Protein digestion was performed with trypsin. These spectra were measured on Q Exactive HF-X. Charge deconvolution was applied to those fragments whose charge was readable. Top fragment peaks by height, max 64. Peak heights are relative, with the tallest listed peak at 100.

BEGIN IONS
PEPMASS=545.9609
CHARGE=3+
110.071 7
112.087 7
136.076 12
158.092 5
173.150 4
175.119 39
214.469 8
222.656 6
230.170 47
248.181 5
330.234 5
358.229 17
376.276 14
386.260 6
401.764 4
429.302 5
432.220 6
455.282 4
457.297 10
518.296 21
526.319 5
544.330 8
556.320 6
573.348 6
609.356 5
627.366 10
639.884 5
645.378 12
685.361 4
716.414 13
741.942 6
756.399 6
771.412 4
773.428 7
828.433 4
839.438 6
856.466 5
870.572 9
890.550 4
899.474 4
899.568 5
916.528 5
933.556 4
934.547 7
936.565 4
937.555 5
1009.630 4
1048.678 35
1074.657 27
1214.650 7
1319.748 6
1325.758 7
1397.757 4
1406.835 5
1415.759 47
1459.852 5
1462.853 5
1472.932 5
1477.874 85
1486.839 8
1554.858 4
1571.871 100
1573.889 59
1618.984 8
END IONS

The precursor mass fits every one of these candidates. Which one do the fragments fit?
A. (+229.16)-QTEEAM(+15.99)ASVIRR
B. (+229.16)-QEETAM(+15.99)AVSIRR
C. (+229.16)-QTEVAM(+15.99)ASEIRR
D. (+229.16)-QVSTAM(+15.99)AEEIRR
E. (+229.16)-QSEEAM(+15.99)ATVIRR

D, that is, (+229.16)-QVSTAM(+15.99)AEEIRR. Counting the matched b and y ions gives 3 for A, 3 for B, 4 for C, 9 for D and 3 for E.

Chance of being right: 99%
Fragment matches:
175.119 y1 +R
222.656 y3 2+ +IR
573.348 y4 +E
773.428 y6 +AE
358.229 b1 +(+229.16)-Q
457.297 b2 +V
544.330 b3 +S
645.378 b4 +T
716.414 b5 +A
158.092 y1-NH3
556.320 y4-NH3
685.361 y5-NH3
756.399 y6-NH3
856.466 y7-CH4SO
1214.650 y11-CH4SO
526.319 b3-H2O
627.366 b4-H2O
1397.757 b11-CH4SO
330.234 a1
429.302 a2
112.087 imm(R-NH3)
230.170 whole tag